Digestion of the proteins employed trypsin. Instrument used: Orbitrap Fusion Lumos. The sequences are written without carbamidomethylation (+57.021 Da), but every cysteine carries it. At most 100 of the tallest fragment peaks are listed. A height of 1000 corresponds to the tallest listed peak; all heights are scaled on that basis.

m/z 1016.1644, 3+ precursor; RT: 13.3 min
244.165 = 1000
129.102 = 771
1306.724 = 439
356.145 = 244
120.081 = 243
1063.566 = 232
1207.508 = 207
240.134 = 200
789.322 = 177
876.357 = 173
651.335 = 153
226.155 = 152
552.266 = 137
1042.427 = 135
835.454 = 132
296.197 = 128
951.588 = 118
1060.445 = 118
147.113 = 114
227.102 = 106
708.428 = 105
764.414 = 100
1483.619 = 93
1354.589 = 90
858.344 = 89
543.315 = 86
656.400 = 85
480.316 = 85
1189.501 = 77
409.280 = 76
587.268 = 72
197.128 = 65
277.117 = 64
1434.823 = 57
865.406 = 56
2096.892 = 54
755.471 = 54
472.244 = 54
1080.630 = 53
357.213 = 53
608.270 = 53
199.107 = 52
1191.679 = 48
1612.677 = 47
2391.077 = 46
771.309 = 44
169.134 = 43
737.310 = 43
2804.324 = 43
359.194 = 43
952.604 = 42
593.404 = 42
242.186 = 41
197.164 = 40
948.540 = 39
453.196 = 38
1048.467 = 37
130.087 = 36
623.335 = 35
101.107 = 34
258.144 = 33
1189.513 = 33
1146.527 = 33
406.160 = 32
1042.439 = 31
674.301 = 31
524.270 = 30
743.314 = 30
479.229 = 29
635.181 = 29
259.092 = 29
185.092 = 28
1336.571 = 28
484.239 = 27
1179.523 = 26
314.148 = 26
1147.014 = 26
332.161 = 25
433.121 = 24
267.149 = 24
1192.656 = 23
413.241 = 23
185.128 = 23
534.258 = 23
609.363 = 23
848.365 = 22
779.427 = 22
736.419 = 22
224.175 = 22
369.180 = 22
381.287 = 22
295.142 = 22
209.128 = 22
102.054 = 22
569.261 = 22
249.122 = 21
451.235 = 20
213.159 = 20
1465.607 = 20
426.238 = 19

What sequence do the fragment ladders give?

The precursor ion at m/z 1016.1644 carries charge 3+, so its neutral mass is 3045.471 Da.

Beginning at water plus a proton (19.018), read the y ions from the C-terminus:
y1 147.113: +128.095 = K
y2 244.165: +97.052 = P
y3 359.194: +115.029 = D
y5 543.315: +184.121 = a mass that would fit A + L/I
y6 656.400: +113.085 = L/I
y7 755.471: +99.071 = V
y9 951.588: +196.117 = a mass that would fit P + V
y10 1080.630: +129.042 = E
y12 1306.724: +226.094 = a mass that would fit E + P
y13 1434.823: +128.099 = K
Remainder from the last y ion to MH+: 1611.66 = a stretch of undetermined residues

b ions, from the N-terminus, starting at a proton (1.007):
b2 242.186: +241.179 = a mass that would fit K + L/I
b3 357.213: +115.027 = D
b4 472.244: +115.031 = D
b5 587.268: +115.024 = D
b6 674.301: +87.033 = S
b7 789.322: +115.021 = D
b8 876.357: +87.035 = S
b10 1060.445: +184.088 = a mass that would fit P + S
b11 1207.508: +147.063 = F
b12 1354.589: +147.081 = F
b13 1483.619: +129.030 = E
b14 1612.677: +129.058 = E

The steps fix [241.179]DDDSDS[184.088]FFEEK[226.094]E[196.117]VL[184.121]DPK, where a mass stands for residues that they leave open. Read L as L or I.

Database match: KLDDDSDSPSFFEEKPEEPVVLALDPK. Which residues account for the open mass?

241.179: KL, 241.179 by calculation
184.088: PS, 184.085 by calculation
226.094: PE, 226.095 by calculation
196.117: PV, 196.121 by calculation
184.121: AL, 184.121 by calculation
Total: 3045.471 Da calculated, 3045.471 Da from the precursor.

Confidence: 99%
Peaks accounted for: 244.165 = y2, 129.102 = y1-H2O, 1306.724 = y12, 356.145 = internal PEE, 120.081 = Imm-F, 1207.508 = b11, 240.134 = internal EK-H2O, 789.322 = b7, 876.357 = b8, 651.335 = internal PEEPVV, 226.155 = y2-H2O, 552.266 = internal PEEPV, 1042.427 = b10-H2O, 296.197 = internal PVV, 951.588 = y9, 1060.445 = b10, 147.113 = y1, 227.102 = internal PE, 1483.619 = b13, 1354.589 = b12, 858.344 = b8-H2O, 543.315 = y5, 656.400 = y6, 480.316 = internal PVVLA, 1189.501 = b11-H2O, 409.280 = internal PVVL, 587.268 = b5, 197.128 = internal PV, 277.117 = internal FE, 1434.823 = y13, 755.471 = y7, 472.244 = b4, 1080.630 = y10, 357.213 = b3, 608.270 = internal PSFFE, 199.107 = internal PE-CO, 1191.679 = y11-H2O, 1612.677 = b14, 2391.077 = b21, 771.309 = b7-H2O, 169.134 = internal PV-CO, 737.310 = internal PSFFEE, 359.194 = y3, 593.404 = internal PVVLAL, 242.186 = b2, 453.196 = internal PEEP, 1048.467 = b18 2+, 130.087 = y1-NH3, 101.107 = a1, 258.144 = internal EK, 1146.527 = b20 2+, 406.160 = internal FEE, 674.301 = b6, 479.229 = internal PSFF, 259.092 = internal EE, 185.092 = internal SP, 1336.571 = b12-H2O, 484.239 = internal EEKP, 1179.523 = a11, 314.148 = internal PSF-H2O, 332.161 = internal PSF, 433.121 = internal DDDS, 267.149 = internal FF-CO, 1192.656 = y11-NH3, 413.241 = internal LALD, 185.128 = internal LA, 534.258 = internal FEEK, 848.365 = a8, 224.175 = b2-H2O, 295.142 = internal FF, 102.054 = Imm-E, 569.261 = b5-H2O, 249.122 = internal FE-CO, 213.159 = internal VL, 1465.607 = b13-H2O